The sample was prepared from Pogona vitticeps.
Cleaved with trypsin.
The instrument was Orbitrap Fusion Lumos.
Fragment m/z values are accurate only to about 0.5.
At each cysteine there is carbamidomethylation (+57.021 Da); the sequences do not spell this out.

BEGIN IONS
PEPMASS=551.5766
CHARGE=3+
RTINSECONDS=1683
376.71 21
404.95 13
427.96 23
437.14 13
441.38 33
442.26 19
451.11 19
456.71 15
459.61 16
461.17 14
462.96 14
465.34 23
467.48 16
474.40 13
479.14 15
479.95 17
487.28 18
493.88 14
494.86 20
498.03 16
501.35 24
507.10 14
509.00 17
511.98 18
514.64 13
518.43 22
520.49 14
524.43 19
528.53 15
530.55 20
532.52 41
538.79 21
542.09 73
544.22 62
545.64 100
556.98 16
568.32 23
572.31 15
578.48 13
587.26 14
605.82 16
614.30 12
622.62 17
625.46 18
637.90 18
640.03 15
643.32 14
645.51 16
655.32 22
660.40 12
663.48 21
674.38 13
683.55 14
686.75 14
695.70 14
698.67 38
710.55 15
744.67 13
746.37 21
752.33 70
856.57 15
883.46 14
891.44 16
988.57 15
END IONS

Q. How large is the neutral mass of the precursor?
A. By the relation M = (m/z − 1.00728) × 3, M is 1651.708 Da.

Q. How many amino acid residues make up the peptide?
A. A total of 14 residues.

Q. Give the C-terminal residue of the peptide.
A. Lysine [K].

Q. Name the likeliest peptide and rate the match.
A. QKADSAYHPSCTCK (98%)

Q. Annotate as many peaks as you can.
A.
m/z 545.64: parent-H2O^3+
m/z 752.33: y6
m/z 698.67: y12^2+
m/z 568.32: y4
m/z 655.32: y5
m/z 663.48: y11^2+
m/z 605.82: y10^2+

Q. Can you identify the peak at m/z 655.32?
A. The peak at m/z 655.32 belongs to y5, i.e. the last 5 residues (SCTCK), charge 1+.